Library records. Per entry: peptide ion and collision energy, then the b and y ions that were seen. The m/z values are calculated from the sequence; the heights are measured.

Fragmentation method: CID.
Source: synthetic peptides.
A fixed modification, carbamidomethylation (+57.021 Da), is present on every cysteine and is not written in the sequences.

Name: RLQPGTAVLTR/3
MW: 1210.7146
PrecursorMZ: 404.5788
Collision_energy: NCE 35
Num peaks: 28
175.119 8 y1
195.129 5 y3²⁺
199.629 7 b3²⁺
244.663 9 y4²⁺
248.156 3 b4²⁺
270.192 8 b2
276.167 31 y2
280.182 3 y5²⁺
327.190 9 b6²⁺
330.706 3 y6²⁺
359.216 3 y7²⁺
362.709 8 b7²⁺
389.251 100 y3
412.243 24 b8²⁺
468.785 14 b9²⁺
488.319 57 y4
495.304 3 b4
519.309 8 b10²⁺
528.314 4 y10²⁺
552.325 3 b5
559.356 8 y5
653.373 3 b6
660.404 2 y6
717.425 1 y7
724.410 5 b7
814.478 1 y8
823.478 1 b8
942.537 1 y9

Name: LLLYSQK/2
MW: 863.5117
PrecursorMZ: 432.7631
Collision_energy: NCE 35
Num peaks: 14
147.113 2 y1
227.175 31 b2
263.137 1 y4²⁺
275.171 1 y2
319.679 3 y5²⁺
340.259 5 b3
362.203 11 y3
376.221 12 y6²⁺
503.323 2 b4
525.267 17 y4
590.355 1 b5
638.351 100 y5
718.413 3 b6
751.435 5 y6

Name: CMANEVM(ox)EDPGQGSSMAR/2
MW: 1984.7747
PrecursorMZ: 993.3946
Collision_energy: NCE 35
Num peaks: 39
292.078 1 b2
363.116 3 b3
377.197 3 y3
464.229 3 y4
477.158 3 b4
503.225 1 y10²⁺
551.261 4 y5
567.746 1 y11²⁺
606.201 7 b5
608.282 19 y6
641.264 1 y12²⁺
690.798 2 y13²⁺
705.269 7 b6
736.341 3 y7
755.319 1 y14²⁺
793.362 3 y8
812.341 2 y15²⁺
847.859 8 y16²⁺
852.305 5 b7
890.415 100 y9
913.379 1 y17²⁺
981.347 5 b8
1005.442 16 y10
1096.374 46 b9
1134.484 13 y11
1193.427 1 b10
1250.449 2 b11
1281.520 23 y12
1378.507 10 b12
1380.588 15 y13
1435.529 1 b13
1509.631 3 y14
1522.561 3 b14
1609.593 1 b15
1623.674 5 y15
1694.711 3 y16
1740.633 1 b16
1811.670 2 b17
1825.751 1 y17

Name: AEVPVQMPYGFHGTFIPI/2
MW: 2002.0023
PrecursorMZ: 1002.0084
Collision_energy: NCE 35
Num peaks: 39
300.155 1 b3
342.239 3 y3
397.208 2 b4
489.307 1 y4
496.277 3 b5
576.298 1 y10²⁺
590.355 1 y5
624.335 8 b6
624.824 8 y11²⁺
647.376 1 y6
678.824 1 b12²⁺
690.344 1 y12²⁺
707.335 1 b13²⁺
754.374 2 y13²⁺
755.376 32 b7
757.858 3 b14²⁺
784.435 5 y7
803.908 1 y14²⁺
831.393 4 b15²⁺
852.428 100 b8
852.434 100 y15²⁺
931.504 2 y8
966.490 1 y17²⁺
988.525 7 y9
1015.492 4 b9
1072.513 1 b10
1151.588 6 y10
1219.582 4 b11
1248.641 93 y11
1356.641 2 b12
1379.682 33 y12
1413.662 1 b13
1507.740 12 y13
1514.710 3 b14
1606.809 2 y14
1661.778 8 b15
1703.861 12 y15
1774.862 98 b16
1802.930 1 y16